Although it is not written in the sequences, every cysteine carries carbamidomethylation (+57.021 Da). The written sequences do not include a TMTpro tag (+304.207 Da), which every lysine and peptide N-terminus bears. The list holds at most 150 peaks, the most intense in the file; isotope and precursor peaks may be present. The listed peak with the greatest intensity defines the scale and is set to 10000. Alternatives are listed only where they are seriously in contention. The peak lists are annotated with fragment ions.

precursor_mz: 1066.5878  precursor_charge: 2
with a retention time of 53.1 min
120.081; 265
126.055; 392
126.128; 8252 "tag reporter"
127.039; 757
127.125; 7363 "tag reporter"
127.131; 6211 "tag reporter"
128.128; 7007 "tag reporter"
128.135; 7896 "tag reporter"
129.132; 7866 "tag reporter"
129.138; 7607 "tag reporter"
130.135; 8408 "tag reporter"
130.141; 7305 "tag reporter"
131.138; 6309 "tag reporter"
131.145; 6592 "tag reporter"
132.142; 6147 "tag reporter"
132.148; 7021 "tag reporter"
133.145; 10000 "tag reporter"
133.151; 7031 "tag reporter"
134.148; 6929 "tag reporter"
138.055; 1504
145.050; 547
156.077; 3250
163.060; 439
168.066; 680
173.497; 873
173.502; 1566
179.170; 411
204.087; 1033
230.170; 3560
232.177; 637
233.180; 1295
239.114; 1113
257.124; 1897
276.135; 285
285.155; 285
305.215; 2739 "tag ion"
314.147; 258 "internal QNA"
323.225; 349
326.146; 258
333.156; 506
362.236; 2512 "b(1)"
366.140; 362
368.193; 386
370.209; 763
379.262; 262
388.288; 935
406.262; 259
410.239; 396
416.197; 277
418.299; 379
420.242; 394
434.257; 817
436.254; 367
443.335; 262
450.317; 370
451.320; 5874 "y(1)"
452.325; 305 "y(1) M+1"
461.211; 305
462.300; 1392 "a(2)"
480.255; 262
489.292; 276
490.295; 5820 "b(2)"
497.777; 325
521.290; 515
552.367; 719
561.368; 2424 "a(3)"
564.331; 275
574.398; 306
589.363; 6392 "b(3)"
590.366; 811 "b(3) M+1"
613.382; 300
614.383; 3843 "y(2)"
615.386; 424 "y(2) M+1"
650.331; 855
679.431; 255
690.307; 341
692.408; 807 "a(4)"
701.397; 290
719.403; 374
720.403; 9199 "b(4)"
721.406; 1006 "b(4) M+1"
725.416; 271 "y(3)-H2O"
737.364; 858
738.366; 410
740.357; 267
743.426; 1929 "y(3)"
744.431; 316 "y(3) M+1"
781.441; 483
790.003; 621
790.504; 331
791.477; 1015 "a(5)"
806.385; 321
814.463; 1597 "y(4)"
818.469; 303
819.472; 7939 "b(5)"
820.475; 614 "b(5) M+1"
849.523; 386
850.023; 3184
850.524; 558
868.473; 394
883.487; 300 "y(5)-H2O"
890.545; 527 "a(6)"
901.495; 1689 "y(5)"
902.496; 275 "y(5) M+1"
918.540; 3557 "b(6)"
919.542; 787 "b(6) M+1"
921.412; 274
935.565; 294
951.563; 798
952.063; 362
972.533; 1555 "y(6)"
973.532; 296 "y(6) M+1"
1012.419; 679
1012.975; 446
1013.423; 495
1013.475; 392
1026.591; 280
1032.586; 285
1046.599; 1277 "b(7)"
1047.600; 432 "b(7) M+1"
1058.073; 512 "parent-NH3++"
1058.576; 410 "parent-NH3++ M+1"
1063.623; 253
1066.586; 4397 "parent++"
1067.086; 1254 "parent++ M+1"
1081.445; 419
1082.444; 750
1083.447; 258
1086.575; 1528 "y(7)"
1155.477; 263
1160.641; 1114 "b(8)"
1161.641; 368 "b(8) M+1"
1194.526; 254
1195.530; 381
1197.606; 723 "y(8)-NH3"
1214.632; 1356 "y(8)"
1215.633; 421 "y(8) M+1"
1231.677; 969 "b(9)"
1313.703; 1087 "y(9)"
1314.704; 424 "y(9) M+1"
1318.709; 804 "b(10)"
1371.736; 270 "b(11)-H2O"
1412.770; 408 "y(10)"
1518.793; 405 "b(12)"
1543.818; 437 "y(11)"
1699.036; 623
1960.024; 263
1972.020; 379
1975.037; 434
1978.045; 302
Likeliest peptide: GQVMVVQNASAEYK
Probability correct: 99%
Lower-ranked matches: none
PTMs: only the fixed ones | Chemical formula: C81[13C]14H156N20[15N]4O28S | Calculated monoisotopic mass: 2131.1593 Da | Error: +0.8 ppm | Share of listed intensity explained: 80% | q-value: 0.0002 | Source protein: Protein piccolo (Pclo, Q9JKS6) | Residues: 4686-4699 | Organism: Rattus norvegicus | Residues the ladder does not order: none

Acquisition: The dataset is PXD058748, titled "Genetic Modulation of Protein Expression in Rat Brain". The analysed material came from Rattus norvegicus. Conditions of this sample: material: whole brain. Enzymatic digestion was performed using trypsin. Acquisition details: instrument Orbitrap Fusion, fragmentation HCD.